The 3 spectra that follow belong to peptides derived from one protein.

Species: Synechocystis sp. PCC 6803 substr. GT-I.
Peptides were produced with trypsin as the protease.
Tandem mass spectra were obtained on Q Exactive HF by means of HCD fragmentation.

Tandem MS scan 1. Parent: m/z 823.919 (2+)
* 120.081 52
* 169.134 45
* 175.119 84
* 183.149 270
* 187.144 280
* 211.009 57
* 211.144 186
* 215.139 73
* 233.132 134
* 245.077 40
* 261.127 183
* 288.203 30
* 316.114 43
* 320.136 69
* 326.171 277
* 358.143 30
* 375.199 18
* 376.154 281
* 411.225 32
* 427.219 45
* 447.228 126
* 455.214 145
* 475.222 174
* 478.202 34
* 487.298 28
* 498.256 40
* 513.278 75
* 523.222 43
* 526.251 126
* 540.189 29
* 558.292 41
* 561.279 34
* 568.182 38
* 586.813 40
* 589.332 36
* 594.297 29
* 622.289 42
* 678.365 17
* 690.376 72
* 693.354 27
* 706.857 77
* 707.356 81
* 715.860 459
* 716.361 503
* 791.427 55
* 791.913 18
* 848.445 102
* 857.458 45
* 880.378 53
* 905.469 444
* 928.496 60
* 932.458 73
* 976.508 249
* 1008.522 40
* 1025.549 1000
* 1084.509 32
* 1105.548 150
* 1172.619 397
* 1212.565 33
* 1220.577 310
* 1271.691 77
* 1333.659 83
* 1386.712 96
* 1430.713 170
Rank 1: M(+15.99)LDVFPANQQAQIR - 99%
Explained peaks: y1 175.119 | y2 288.203 | y4 487.298 | y7 857.458 | y8 928.496 | y9 1025.549 | y9(2+) 513.278 | y10 1172.619 | y10(2+) 586.813 | y11 1271.691 | y12 1386.712 | b2 261.127 | b3 376.154 | b4 475.222 | b5 622.289 | y9-17 1008.522 | b3-18 358.143 | b4-64 411.225 | b5-64 558.292 | a2 233.132 | a4 447.228 | a5 594.297 | immonium F 120.081

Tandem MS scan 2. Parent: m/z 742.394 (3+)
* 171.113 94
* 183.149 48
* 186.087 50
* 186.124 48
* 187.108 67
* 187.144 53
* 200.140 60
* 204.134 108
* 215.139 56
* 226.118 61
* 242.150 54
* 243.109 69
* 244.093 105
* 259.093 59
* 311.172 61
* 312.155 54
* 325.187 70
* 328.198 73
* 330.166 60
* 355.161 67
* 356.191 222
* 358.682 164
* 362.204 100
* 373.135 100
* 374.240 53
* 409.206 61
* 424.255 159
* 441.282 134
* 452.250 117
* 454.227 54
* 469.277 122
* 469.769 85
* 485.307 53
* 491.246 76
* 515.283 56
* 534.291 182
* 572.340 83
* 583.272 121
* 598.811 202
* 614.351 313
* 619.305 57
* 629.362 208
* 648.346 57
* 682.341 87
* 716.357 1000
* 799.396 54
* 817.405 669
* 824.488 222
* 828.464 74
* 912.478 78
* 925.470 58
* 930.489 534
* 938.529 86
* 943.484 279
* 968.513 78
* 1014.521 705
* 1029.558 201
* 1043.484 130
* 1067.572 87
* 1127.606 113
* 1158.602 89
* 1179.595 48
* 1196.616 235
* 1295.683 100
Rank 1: VSGKLEPINEEVLTPQESQK - 99%
Explained peaks: y3 362.204 | y4 491.246 | y5 619.305 | y6 716.357 | y6(2+) 358.682 | y7 817.405 | y7(2+) 409.206 | y8 930.489 | y9 1029.558 | y9(2+) 515.283 | y10 1158.602 | b2 187.108 | b5 485.307 | b6 614.351 | b8 824.488 | b9 938.529 | b9(2+) 469.769 | b10 1067.572 | b10(2+) 534.291 | b11 1196.616 | b11(2+) 598.811 | b12 1295.683 | b12(2+) 648.346 | y7-18 799.396 | y8-18 912.478 | b3-18 226.118 | b11-17 1179.595 | internal GK 186.124 | internal LT-28 187.144 | internal LT 215.139 | internal NE 244.093 | internal EE 259.093 | internal PIN 325.187 | internal PQE 355.161 | internal NEE 373.135 | internal EPIN 454.227 | internal PINEE 583.272 | internal PINEEV 682.341

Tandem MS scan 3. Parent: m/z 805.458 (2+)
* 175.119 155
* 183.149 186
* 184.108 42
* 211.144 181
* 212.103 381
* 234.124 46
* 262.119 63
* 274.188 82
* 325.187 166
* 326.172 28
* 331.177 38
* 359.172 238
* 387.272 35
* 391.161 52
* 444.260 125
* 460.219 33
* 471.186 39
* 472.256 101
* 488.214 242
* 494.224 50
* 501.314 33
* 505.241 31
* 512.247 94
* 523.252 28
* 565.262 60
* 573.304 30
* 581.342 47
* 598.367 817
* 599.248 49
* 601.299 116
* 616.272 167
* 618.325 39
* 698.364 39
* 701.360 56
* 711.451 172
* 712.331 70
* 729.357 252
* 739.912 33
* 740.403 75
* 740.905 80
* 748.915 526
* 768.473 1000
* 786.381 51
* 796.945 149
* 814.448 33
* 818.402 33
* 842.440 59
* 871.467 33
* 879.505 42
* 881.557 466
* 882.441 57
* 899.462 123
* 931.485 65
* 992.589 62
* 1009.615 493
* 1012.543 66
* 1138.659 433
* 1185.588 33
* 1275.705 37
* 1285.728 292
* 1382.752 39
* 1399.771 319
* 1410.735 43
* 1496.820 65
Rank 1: IPNFEQLGLPNIVR - 99%
Explained peaks: y1 175.119 | y2 274.188 | y3 387.272 | y4 501.314 | y5 598.367 | y6 711.451 | y7 768.473 | y8 881.557 | y9 1009.615 | y10 1138.659 | y11 1285.728 | y12 1399.771 | y13 1496.820 | y13(2+) 748.915 | b2 211.144 | b3 325.187 | b4 472.256 | b5 601.299 | b6 729.357 | b7 842.440 | b8 899.462 | b9 1012.543 | y5-17 581.342 | y9-17 992.589 | y12-17 1382.752 | y13-18(2+) 739.912 | y13-17(2+) 740.403 | b6-17 712.331 | b8-17 882.441 | a2 183.149 | a4 444.260 | a5 573.304 | a6 701.360 | a7 814.448 | a8 871.467 | precursor-17(2+) 796.945 | internal PN-28 184.108 | internal PN 212.103 | internal NF-28 234.124 | internal NF 262.119 | internal PNF 359.172 | internal NFE 391.161 | internal PNFE 488.214 | internal PNFEQ 616.272 | y13-17(2+) isotope 740.905

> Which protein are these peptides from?
Twitching motility protein (pilT, P74463).

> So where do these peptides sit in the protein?
VSGKLEPINEEVLTPQESQK (34-53), IPNFEQLGLPNIVR (107-120), MLDVFPANQQAQIR (244-257).

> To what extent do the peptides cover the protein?
In residues: 48 of 369, or 13%.